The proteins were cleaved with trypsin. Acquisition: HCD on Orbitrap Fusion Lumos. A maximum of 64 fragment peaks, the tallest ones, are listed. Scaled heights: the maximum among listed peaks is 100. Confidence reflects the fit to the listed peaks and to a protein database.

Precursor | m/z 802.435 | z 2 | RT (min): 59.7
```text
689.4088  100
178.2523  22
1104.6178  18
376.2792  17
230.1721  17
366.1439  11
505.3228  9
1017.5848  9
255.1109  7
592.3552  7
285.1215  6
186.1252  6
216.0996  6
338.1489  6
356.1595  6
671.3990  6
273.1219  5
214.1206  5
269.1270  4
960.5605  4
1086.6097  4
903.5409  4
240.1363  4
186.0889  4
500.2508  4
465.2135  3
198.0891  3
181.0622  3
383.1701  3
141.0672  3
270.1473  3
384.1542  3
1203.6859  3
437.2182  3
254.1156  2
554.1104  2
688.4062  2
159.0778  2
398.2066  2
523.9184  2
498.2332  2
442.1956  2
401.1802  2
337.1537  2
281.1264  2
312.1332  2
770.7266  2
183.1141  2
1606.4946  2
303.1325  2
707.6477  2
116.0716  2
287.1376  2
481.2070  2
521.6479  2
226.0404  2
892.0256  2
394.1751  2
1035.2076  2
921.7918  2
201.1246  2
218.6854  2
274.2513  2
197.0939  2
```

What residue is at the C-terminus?
The residue is lysine (K).

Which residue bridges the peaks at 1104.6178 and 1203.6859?
gap=99.0681; residue=valine (V); residue mass=99.0684

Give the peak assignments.
376.2792 = y1; 505.3228 = y2; 592.3552 = y3; 689.4088 = y4; 903.5409 = y6; 960.5605 = y7; 1017.5848 = y8; 1104.6178 = y9; 1203.6859 = y10; 186.0889 = b3; 287.1376 = b4; 401.1802 = b5; 500.2508 = b6; 671.3990 = y4-H2O; 1086.6097 = y9-H2O; 269.1270 = b4-H2O; 383.1701 = b5-H2O; 384.1542 = b5-NH3; 141.0672 = internal-GT-H2O; 159.0778 = internal-GT; 186.1252 = internal-NV-CO; 198.0891 = internal-TN-H2O; 214.1206 = internal-NV; 216.0996 = internal-TN; 255.1109 = internal-GTN-H2O; 273.1219 = internal-GTN; 303.1325 = internal-SGGT; 230.1721 = tag ion

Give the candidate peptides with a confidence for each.
GAGTNVSGGTIPSEK(tmt)
Chance of being right: 99%

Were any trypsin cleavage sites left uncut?
It has none.

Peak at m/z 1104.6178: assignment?
The peak at m/z 1104.6178 is the ion y9, which here means the last 9 residues (SGGTIPSEK), charge 1+.

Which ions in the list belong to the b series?
b3, b4, b5 and b6.

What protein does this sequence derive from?
D-lactate dehydrogenase (Cytochrome) (Dhaf_4382, B8FVI5), residues 70 to 84.